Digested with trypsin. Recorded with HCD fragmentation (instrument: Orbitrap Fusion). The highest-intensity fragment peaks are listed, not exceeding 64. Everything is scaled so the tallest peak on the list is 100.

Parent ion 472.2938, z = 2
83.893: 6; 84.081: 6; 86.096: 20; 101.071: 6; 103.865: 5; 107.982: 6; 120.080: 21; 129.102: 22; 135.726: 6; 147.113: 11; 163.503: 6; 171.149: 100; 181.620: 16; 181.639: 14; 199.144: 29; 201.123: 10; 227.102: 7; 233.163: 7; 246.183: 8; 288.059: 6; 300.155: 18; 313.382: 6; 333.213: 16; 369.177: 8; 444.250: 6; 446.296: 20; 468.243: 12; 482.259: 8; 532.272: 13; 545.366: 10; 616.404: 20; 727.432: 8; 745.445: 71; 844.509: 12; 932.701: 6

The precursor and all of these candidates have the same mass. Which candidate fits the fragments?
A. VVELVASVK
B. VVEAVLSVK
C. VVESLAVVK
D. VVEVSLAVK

The answer is B. The b and y ion matches total 7 for A, 9 for B, 6 for C and 6 for D.

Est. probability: 99%
Fragment annotation: a2 = 171.149; y7 = 745.445; b2 = 199.144; y1-H2O = 129.102; y6 = 616.404; y4 = 446.296; imm L/I = 86.096; internal VEA = 300.155; y3 = 333.213; y8 = 844.509; y1 = 147.113; y5 = 545.366; internal LS = 201.123; y7-H2O = 727.432; y2 = 246.183; imm K-NH3 = 84.081